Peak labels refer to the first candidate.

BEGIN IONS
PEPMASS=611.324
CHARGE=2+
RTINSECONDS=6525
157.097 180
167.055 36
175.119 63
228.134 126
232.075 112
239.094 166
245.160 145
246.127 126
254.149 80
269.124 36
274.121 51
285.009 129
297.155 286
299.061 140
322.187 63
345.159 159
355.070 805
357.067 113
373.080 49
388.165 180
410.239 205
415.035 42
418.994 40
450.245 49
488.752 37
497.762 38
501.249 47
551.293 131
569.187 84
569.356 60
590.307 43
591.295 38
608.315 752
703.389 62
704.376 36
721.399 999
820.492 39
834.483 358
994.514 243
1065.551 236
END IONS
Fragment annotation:
  175.119 y1
  322.187 y2
  450.245 y3
  551.293 y4
  608.315 y5
  721.399 y6
  834.483 y7
  994.514 y8
  497.762 y8(2+)
  1065.551 y9
  157.097 b1
  228.134 b2
  388.165 b3
  501.249 b4
  590.307 y5-18
  703.389 y6-18
  704.376 y6-17
  488.752 y8-18(2+)
  232.075 internal-AC[+57.0215]
  246.127 internal-C[+57.0215]I-28
  274.121 internal-C[+57.0215]I
  345.159 internal-AC[+57.0215]I
Ranked matches:
- [+43.0058]-LAC[+57.0215]IIGTQFR - almost certain
PTMs: carbamylation on the N-terminus and carbamidomethylation on C3
Monoisotopic mass: 1220.6336 Da
Cleavages seen: 9 of 9
Source protein: Myeloperoxidase (MPO, P05164)
Residues: 661-670
Organism: Homo sapiens
Neutral mass: 1220.633 Da
Residues the ladder does not order: none

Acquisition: Taxonomy: Homo sapiens. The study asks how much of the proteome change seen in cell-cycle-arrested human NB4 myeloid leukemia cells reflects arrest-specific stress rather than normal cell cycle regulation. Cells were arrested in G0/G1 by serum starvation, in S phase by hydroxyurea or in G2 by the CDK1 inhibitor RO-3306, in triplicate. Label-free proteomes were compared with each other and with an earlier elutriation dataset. Sample conditions: strain: NB4; material: cells; medium: RPMI-1640; method: label-free nanoLC-MS/MS, Q Exactive, Top10 HCD. Fragmentation by HCD.